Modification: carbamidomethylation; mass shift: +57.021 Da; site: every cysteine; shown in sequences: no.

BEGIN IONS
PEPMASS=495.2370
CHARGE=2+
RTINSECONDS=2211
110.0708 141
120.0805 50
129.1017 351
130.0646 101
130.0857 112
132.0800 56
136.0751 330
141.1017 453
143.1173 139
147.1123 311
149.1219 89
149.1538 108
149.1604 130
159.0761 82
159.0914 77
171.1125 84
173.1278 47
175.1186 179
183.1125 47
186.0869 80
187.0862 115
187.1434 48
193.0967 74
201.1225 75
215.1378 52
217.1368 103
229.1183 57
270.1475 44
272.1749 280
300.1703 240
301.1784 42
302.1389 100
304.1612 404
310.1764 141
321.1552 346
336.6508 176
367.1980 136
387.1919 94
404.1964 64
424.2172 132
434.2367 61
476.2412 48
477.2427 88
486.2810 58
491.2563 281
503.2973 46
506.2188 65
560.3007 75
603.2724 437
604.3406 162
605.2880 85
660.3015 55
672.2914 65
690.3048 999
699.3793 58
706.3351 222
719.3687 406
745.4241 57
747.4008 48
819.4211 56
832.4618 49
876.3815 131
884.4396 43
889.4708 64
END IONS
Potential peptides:
#1 LWSPSDER - firm
Modified residues: none | Chemical formula: C43H64N12O15 | Theoretical neutral mass: 988.4614 Da | Taxon: Homo sapiens | Observed mass: 988.459 Da
Fragment ions:
- 690.3048: y6
- 603.2724: y5
- 304.1612: y2
- 272.1749: a2
- 300.1703: b2
- 175.1186: y1
- 336.6508: y6-H2O++
- 876.3815: y7
- 302.1389: y5++
- 159.0914: immonium W
- 672.2914: y6-H2O
- 506.2188: y4

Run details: The specimen is from Homo sapiens. Experimental condition: material: retinal pigment epithelium, organelle-enriched fraction; clinical group: no AMD (Minnesota Grading System stage 1). Digestion: trypsin. The spectra were recorded on Orbitrap Fusion Lumos.